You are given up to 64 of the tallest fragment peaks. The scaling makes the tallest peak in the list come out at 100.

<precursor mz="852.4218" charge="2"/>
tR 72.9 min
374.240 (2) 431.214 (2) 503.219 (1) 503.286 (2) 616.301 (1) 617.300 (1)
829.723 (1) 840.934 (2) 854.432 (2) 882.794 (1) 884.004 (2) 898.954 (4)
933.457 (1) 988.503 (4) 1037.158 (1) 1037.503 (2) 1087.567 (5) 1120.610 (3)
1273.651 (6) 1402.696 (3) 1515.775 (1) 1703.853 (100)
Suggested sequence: TSLEWVDQELENLK
Est. probability: 0.99
PTMs: none
Formula: C75H118N18O27
Mass error: -7.2 ppm
Cleavages seen: 7 of 13
Observed mass: 1702.829 Da
Order taken from the database: T1-S2, D7-L10, N12-K14
Explained peaks: 374.240 y3; 503.286 y4; 988.503 y8; 1087.567 y9; 1273.651 y10; 1402.696 y11; 1515.775 y12; 431.214 b4; 617.300 b5; 1703.853 p

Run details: Derived from Cuniculiplasma divulgatum. The study asks how the acidophilic archaeon Cuniculiplasma divulgatum responds to a short cold shock. Triplicate exponential cultures grown at 37 °C were split; one half was placed at 0 °C for 3 h while the other half stayed at 37 °C, and intracellular proteomes were compared by label-free quantification. Recorded for this sample: strain: S5 (JCM 30642T); material: cells; medium: modified DSMZ medium 88. Proteolytic enzyme: trypsin.